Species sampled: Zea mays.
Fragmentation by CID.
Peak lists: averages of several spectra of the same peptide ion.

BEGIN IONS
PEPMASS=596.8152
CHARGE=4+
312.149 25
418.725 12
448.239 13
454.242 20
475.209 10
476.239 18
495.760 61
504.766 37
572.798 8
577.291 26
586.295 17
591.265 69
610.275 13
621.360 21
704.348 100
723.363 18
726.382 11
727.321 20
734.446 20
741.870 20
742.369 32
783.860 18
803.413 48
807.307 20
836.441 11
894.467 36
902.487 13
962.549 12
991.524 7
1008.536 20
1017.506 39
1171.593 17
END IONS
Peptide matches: {"RVC[+57.0215]HGILATYPVDVVLDDVSR": "very strong, 99%"}
Bonds covered: 12 of 20
Assignments: 704.348 = y6, 591.265 = y5, 495.760 = b9-H2O(2+), 803.413 = y7, 1017.506 = y9, 504.766 = b9(2+), 742.369 = b13(2+) M+1, 577.291 = b10-H2O(2+), 312.149 = internal-PVD, 1008.536 = b9, 454.242 = b8(2+), 741.870 = b13(2+), 723.363 = b6, 476.239 = y4, 1171.593 = b10, 586.295 = b10(2+), 902.487 = y8, 610.275 = b5, 418.725 = b7(2+), 836.441 = b7, 475.209 = internal-YPVD